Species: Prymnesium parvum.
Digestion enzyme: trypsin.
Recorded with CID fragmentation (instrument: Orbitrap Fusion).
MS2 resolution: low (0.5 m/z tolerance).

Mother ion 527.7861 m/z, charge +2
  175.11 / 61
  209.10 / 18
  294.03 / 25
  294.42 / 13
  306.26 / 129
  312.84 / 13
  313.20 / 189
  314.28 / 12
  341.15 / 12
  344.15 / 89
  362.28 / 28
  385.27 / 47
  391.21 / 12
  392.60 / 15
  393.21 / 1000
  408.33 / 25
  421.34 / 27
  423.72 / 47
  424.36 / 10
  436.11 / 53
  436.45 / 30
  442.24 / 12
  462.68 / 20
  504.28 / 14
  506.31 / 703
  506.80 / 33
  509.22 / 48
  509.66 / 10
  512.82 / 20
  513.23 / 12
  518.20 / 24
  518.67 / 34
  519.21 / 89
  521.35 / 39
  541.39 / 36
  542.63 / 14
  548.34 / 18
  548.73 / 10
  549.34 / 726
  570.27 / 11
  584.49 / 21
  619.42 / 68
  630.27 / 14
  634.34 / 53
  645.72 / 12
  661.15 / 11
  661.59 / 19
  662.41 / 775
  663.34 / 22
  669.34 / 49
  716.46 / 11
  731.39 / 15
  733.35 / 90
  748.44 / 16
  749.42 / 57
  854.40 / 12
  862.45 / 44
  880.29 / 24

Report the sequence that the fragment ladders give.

The precursor at m/z 527.7861 with charge 2+ has a neutral mass of 1053.558 Da.

y series read C-terminus first; origin at water plus a proton (19.018):
y1 175.11: +156.09 = R
y2 306.26: +131.15 = M
y3 393.21: +86.95 = S
y4 506.31: +113.10 = L/I
y5 619.42: +113.11 = L/I
y6 733.35: +113.93 = N
Taking the last y ion from MH+ leaves 321.21 = an open gap

b ions read from the N-terminal end; the starting point is a proton (1.007):
b ion 436.11: +435.10 = an open gap
b ion 549.34: +113.23 = L/I
b ion 662.41: +113.07 = L/I
b ion 749.42: +87.01 = S
Remainder from the last b ion to MH+ minus water: 287.13 = perhaps M + R, or T + W (order unknown)

Combined: <gap 321.21>NLLSMR. These steps give only the mass of each gap. L is written for L/I.

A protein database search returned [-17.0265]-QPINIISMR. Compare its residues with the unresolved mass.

321.21 Da is [-17.0265]-QPI, whose residues add up to 321.169.
Calculated mass 1053.564 Da; observed 1053.558 Da.

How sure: 0.99
Identified fragments:
y1: 175.11
y2: 306.26
y3: 393.21
y4: 506.31
y5: 619.42
y6: 733.35
y7++: 423.72
b4: 436.11
b5: 549.34
b6: 662.41
b7: 749.42
b8-H2O: 862.45
a4: 408.33
a5: 521.35
b6 iso1: 663.34